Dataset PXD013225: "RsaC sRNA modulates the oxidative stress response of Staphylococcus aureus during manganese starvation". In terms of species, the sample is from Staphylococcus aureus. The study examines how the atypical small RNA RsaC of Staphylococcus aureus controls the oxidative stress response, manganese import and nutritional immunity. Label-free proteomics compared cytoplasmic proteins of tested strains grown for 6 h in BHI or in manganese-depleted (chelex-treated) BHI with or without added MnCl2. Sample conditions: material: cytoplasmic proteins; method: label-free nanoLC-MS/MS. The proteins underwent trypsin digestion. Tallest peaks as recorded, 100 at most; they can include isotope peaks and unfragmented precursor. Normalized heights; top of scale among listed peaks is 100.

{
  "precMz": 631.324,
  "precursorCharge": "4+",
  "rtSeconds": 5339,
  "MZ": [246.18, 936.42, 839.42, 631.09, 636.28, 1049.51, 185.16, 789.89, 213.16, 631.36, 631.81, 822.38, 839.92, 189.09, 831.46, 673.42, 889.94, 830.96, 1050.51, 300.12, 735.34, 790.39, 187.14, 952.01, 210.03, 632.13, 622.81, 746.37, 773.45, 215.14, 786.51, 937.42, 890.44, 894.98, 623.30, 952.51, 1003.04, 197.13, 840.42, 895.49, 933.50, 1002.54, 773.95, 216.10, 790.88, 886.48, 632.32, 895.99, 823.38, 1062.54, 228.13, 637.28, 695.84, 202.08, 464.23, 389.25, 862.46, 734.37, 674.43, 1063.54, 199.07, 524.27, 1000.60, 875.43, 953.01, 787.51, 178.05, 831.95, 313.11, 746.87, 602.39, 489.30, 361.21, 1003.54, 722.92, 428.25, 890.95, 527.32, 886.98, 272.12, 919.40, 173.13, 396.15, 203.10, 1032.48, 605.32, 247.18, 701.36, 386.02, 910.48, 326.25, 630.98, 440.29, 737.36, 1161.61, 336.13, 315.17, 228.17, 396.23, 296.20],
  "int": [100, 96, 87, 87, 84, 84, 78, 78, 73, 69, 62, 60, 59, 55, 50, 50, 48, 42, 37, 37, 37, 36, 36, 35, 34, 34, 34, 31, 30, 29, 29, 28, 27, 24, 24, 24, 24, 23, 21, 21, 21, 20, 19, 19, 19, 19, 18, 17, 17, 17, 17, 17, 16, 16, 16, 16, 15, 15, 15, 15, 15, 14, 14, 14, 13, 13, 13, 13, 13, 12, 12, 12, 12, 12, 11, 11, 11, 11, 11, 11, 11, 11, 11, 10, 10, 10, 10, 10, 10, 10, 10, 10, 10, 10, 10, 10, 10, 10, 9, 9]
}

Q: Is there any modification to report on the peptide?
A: None.

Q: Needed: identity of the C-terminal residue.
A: K, lysine.

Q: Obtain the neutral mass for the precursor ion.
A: The value is 2521.267 Da, the product of (m/z − 1.00728) and 4.

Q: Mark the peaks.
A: y(2) +VK 246.18, y(3) +D 361.21, y(4) +K 489.30, y(5) +L 602.39, y(6) +A 673.42, y(7) +I 786.51, y(9) +DV 1000.60, y(13)++ 722.92, y(14)++ +T 773.45, y(15)++ +D 830.96, y(16)++ +Q 894.98, y(17)++ +N 952.01, y(18)++ +T 1002.54, b(2) +ST 189.09, y(2)-H2O 228.17, y(16)-NH3++ 886.48, b(3)-H2O 300.12, int(ALKD) 428.25, y(2) isotope 247.18, y(6) isotope 674.43, y(14)++ isotope 773.95, y(7) isotope 787.51, y(15)++ isotope 831.46, y(15)++ 2nd isotope 831.95, y(16)-NH3++ isotope 886.98, y(16)++ isotope 895.49, y(16)++ 2nd isotope 895.99, y(17)++ isotope 952.51, y(17)++ 2nd isotope 953.01, y(18)++ isotope 1003.04, y(18)++ 2nd isotope 1003.54

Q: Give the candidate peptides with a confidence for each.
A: STESNTNQDTNTTKDVIALKDVK (prob. 90%)

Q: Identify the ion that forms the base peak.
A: m/z 246.18 is labelled y(2), which refers to the last 2 residues (VK), charge 1+.